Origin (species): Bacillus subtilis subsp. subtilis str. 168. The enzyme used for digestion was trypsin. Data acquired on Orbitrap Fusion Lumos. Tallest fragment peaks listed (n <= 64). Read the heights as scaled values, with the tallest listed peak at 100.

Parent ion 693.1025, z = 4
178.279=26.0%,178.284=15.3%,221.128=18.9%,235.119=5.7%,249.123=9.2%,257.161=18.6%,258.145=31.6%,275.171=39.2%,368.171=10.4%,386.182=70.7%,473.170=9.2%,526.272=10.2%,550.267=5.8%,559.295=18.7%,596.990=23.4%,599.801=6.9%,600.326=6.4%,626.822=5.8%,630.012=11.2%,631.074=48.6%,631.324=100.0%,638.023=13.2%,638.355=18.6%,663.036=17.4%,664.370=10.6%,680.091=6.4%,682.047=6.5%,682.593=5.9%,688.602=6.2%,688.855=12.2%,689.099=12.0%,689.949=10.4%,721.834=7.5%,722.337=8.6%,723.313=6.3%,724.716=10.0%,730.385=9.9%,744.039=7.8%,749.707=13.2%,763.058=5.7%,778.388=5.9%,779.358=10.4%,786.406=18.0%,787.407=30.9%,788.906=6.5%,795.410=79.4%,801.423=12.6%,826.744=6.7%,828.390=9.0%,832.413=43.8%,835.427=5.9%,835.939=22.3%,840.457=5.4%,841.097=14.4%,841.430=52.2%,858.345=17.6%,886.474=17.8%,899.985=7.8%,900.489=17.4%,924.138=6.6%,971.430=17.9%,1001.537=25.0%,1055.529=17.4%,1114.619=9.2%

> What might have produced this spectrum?
TFHPDMEIKVEDNVLTVARPSDQK
Probability: 99%
Alternative assignments: none

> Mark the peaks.
631.324	y22⁴⁺ iso1
795.410	y21³⁺
386.182	b3
631.074	y22⁴⁺
832.413	b22³⁺
275.171	y2
258.145	y2-NH3
1001.537	y9
835.939	y15²⁺
221.128	a2
257.161	y2-H2O
638.355	y17³⁺ iso1
786.406	y14²⁺
971.430	b8
858.345	b7
900.489	y8
841.097	y22³⁺
638.023	y17³⁺
801.423	y7
688.855	precursor-H2O⁴⁺ iso1
664.370	y12²⁺
368.171	b3-H2O
724.716	y19³⁺
730.385	y6
249.123	b2
473.170	int. PDME
1114.619	y10
828.390	b14²⁺
722.337	b12²⁺ iso1
899.985	y16²⁺
721.834	b12²⁺
599.801	b10²⁺
600.326	y16³⁺
688.602	precursor-H2O⁴⁺
550.267	b9²⁺
763.058	y20³⁺
235.119	int. HP